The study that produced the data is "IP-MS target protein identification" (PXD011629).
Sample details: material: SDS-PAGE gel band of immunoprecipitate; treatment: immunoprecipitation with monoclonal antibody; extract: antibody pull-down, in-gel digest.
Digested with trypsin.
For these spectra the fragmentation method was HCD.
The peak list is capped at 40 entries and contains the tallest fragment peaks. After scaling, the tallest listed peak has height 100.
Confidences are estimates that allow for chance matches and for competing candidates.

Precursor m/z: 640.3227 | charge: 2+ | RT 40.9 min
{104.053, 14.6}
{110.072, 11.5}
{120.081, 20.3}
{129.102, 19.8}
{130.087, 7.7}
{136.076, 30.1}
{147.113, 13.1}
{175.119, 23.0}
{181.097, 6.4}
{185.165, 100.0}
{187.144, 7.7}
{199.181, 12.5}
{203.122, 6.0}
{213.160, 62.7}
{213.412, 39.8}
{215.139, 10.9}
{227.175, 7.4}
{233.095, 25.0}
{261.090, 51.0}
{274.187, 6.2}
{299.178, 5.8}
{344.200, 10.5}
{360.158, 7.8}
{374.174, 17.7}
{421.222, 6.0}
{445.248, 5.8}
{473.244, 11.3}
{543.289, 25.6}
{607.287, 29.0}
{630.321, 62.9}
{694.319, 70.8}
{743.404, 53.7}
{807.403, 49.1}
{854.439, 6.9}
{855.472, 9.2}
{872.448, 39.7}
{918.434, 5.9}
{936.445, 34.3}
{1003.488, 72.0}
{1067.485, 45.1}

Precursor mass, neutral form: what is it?
Result 1278.631 Da; calc: (m/z − 1.00728) × 2.

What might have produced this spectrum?
1. LVMELSGEM(+15.99)VR | 99%

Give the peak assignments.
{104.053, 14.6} imm(M)
{110.072, 11.5} ?
{120.081, 20.3} ?
{129.102, 19.8} ?
{130.087, 7.7} ?
{136.076, 30.1} ?
{147.113, 13.1} ?
{175.119, 23.0} y(1)
{181.097, 6.4} ?
{185.165, 100.0} a(2)
{187.144, 7.7} ?
{199.181, 12.5} ?
{203.122, 6.0} ?
{213.160, 62.7} b(2)
{213.412, 39.8} ?
{215.139, 10.9} ?
{227.175, 7.4} ?
{233.095, 25.0} internal ME-CO
{261.090, 51.0} internal ME
{274.187, 6.2} y(2)
{299.178, 5.8} ?
{344.200, 10.5} b(3)
{360.158, 7.8} internal VME
{374.174, 17.7} internal MEL
{421.222, 6.0} y(3)
{445.248, 5.8} a(4)
{473.244, 11.3} b(4)
{543.289, 25.6} y(5)-CH4SO
{607.287, 29.0} y(5)
{630.321, 62.9} y(6)-CH4SO
{694.319, 70.8} y(6)
{743.404, 53.7} y(7)-CH4SO
{807.403, 49.1} y(7)
{854.439, 6.9} ?
{855.472, 9.2} ?
{872.448, 39.7} y(8)-CH4SO
{918.434, 5.9} y(8)-H2O
{936.445, 34.3} y(8)
{1003.488, 72.0} y(9)-CH4SO
{1067.485, 45.1} y(9)

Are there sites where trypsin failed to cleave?
There are none.

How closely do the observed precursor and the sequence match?
Calculated m/z 640.3229 implies an error of -0.3 ppm.

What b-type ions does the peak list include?
b2, b3 and b4.